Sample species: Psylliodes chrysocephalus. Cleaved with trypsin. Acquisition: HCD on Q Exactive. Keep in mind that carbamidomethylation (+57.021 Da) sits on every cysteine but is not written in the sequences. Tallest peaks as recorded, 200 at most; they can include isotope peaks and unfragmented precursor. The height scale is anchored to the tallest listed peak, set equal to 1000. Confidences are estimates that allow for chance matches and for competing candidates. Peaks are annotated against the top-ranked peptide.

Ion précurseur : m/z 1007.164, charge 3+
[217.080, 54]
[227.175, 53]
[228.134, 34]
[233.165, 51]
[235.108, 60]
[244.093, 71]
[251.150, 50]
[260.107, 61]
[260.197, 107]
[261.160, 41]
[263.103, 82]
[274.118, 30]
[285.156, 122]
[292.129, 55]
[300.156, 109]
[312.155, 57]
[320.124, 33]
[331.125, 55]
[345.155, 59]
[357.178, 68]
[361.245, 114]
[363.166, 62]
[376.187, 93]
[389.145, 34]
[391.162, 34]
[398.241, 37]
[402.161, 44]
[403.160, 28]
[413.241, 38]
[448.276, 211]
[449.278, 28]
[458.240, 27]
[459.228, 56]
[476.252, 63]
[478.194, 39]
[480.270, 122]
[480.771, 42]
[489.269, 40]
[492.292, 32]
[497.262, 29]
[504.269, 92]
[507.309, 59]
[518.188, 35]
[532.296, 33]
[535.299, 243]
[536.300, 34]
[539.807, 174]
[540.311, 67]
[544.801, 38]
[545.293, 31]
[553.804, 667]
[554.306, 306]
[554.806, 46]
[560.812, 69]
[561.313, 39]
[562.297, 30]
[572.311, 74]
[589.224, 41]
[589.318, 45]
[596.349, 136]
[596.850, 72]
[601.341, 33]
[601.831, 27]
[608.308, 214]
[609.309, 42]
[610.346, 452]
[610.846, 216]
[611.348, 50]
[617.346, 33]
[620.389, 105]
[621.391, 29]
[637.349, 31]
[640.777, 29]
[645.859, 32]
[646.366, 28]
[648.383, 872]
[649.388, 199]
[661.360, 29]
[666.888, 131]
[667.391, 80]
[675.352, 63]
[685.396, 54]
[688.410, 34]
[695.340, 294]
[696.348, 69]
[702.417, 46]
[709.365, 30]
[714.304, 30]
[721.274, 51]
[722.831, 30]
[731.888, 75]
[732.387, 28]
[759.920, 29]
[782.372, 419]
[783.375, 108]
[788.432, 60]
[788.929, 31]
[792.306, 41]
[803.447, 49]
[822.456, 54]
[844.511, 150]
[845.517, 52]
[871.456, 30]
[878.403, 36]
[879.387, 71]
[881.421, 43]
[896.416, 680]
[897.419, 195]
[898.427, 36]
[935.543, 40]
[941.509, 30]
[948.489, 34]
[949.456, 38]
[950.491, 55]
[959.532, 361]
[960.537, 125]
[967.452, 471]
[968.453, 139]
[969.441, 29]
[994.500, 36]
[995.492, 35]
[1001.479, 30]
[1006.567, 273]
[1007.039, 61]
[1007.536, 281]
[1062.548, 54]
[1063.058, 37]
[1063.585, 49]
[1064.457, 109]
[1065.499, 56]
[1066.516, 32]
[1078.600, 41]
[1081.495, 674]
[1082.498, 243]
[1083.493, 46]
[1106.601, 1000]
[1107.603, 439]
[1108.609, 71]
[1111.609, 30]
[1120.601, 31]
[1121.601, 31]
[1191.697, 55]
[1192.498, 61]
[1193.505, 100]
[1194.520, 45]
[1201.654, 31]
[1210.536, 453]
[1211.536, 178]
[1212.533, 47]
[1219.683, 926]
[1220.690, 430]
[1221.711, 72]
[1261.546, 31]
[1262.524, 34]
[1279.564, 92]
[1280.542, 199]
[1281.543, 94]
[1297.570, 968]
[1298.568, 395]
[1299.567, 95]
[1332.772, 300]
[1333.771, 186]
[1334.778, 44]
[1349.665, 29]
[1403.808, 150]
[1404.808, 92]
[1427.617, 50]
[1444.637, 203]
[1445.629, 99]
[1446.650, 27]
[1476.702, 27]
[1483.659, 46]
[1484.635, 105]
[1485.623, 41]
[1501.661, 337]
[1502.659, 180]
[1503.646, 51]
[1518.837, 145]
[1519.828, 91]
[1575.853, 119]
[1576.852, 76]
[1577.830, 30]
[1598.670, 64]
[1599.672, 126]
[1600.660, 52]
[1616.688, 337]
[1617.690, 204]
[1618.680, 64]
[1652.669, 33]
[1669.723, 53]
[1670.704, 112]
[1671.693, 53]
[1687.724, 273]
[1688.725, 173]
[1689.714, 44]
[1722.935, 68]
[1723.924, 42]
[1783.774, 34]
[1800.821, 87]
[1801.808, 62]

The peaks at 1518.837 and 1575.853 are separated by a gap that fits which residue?
That is a gap of 57.016, so it matches glycine (G) (residue mass 57.021).

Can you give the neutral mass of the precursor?
In daltons, 3018.470, from (m/z − 1.00728) × 3.

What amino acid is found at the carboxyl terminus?
K, lysine.

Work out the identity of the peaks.
217.08 int. SE; 227.18 int. II; 228.13 int. VQ; 233.17 int. FI-CO; 235.11 int. FS; 244.09 int. EN; 251.15 int. IH; 260.20 y2; 261.16 int. FI; 263.10 int. DF; 274.12 int. GFS-H2O; 285.16 b3; 292.13 int. GFS; 300.16 int. IAD; 312.16 int. PVD; 320.12 int. DGF; 331.13 int. SEN; 357.18 int. IADG; 361.25 y3; 376.19 int. DFI; 391.16 int. ADGF; 398.24 b4; 402.16 int. SENA; 413.24 int. IIAD; 448.28 y4; 449.28 y4 iso1; 459.23 int. PVDF; 478.19 int. FSEN; 480.27 b9++; 480.77 b9++ iso1; 489.27 int. DFII; 492.29 int. QIHL; 535.30 b5; 536.30 b5 iso1; 544.80 b10-H2O++; 545.29 b10-NH3++; 553.80 b10++; 554.31 b10++ iso1; 554.81 b10++ iso2; 572.31 int. PVDFI; 601.34 b11-H2O++; 601.83 b11-NH3++; 608.31 y5; 609.31 y5 iso1; 610.35 b11++; 610.85 b11++ iso1; 611.35 b11++ iso2; 620.39 a6; 621.39 a6 iso1; 640.78 y12-NH3++; 648.38 b6; 649.39 b6 iso1; 666.89 b12++; 667.39 b12++ iso1; 685.40 int. PVDFII; 695.34 y6; 696.35 y6 iso1; 714.30 y13-NH3++; 759.92 b14++; 782.37 y7; 783.38 y7 iso1; 788.43 b15++; 788.93 b15++ iso1; 844.51 b8; 845.52 b8 iso1; 878.40 y8-H2O; 879.39 y8-NH3; 896.42 y8; 897.42 y8 iso1; 898.43 y8 iso2; 959.53 b9; 960.54 b9 iso1; 967.45 y9; 968.45 y9 iso1; 1062.55 b20++; 1063.06 b20++ iso1; 1078.60 a10; 1081.50 y10; 1082.50 y10 iso1; 1083.49 y10 iso2; 1106.60 b10; 1107.60 b10 iso1; 1108.61 b10 iso2; 1191.70 a11; 1193.51 y11-NH3; 1210.54 y11; 1211.54 y11 iso1; 1212.53 y11 iso2; 1219.68 b11; 1220.69 b11 iso1; 1279.56 y12-H2O; 1280.54 y12-NH3; 1281.54 y12-NH3 iso1; 1297.57 y12; 1298.57 y12 iso1; 1299.57 y12 iso2; 1332.77 b12; 1333.77 b12 iso1; 1334.78 b12 iso2; 1403.81 b13; 1404.81 b13 iso1; 1427.62 y13-NH3; 1444.64 y13; 1445.63 y13 iso1; 1483.66 y14-H2O; 1484.64 y14-NH3; 1501.66 y14; 1502.66 y14 iso1; 1518.84 b14; 1519.83 b14 iso1; 1575.85 b15; 1576.85 b15 iso1; 1598.67 y15-H2O; 1599.67 y15-NH3; 1616.69 y15; 1617.69 y15 iso1; 1618.68 y15 iso2; 1669.72 y16-H2O; 1670.70 y16-NH3; 1671.69 y16-NH3 iso1; 1687.72 y16; 1688.73 y16 iso1; 1722.94 b16; 1723.92 b16 iso1; 1783.77 y17-NH3; 1800.82 y17

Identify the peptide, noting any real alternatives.
GVQIHLPVDFIIADGFSENANSSCSTIK
Match confidence: confident

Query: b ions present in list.
b3, b4, b5, b6, b8, b9, b10, b11, b12, b13, b14, b15, b16 and b20.